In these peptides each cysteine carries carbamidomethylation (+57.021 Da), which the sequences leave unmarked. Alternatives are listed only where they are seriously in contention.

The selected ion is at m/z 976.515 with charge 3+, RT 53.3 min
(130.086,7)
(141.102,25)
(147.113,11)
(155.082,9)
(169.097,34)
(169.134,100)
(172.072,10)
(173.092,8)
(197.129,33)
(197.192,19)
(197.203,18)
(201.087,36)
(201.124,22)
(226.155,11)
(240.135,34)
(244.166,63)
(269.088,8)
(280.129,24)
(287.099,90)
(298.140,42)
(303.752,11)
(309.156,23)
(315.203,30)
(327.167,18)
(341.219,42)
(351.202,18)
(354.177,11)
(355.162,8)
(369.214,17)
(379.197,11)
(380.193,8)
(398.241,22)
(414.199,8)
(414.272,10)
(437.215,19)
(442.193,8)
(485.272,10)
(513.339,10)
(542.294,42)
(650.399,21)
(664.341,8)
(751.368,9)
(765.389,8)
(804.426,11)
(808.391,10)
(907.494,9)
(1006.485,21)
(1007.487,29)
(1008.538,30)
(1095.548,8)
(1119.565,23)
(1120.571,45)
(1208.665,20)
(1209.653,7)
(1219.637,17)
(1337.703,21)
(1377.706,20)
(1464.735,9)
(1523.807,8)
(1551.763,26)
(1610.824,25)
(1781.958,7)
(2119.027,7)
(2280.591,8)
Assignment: EAPVPAASAGPAGAGLSSVETVTQEHVVAPK, 0.90
Mods: none; Molecular formula: C127H207N35O44; Calculated monoisotopic mass: 2926.5036 Da; Bonds covered: 12 of 30; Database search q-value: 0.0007; Precursor neutral mass: 2926.523 Da; Order not fixed by the main ion series: E1-A2, V4-S17, S18-V19, T21-T23, Q24-E25
Annotated peaks: y1-NH3 130.086, y1 147.113, a2 173.092, b2 201.087, y2-H2O 226.155, PAA internal 240.135, y2 244.166, b3-H2O 280.129, b3 298.140, y3 315.203, PAAS internal 327.167, PAGAG internal 354.177, b4-H2O 379.197, y4 414.272, y5 513.339, y6 650.399, y8 907.494, y11 1208.665, y12 1337.703, y14 1523.807

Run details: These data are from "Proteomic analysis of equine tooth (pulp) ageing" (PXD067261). The biological source of the sample is Equus caballus. Digestion of the proteins employed trypsin. Analysis was carried out on Q Exactive HF.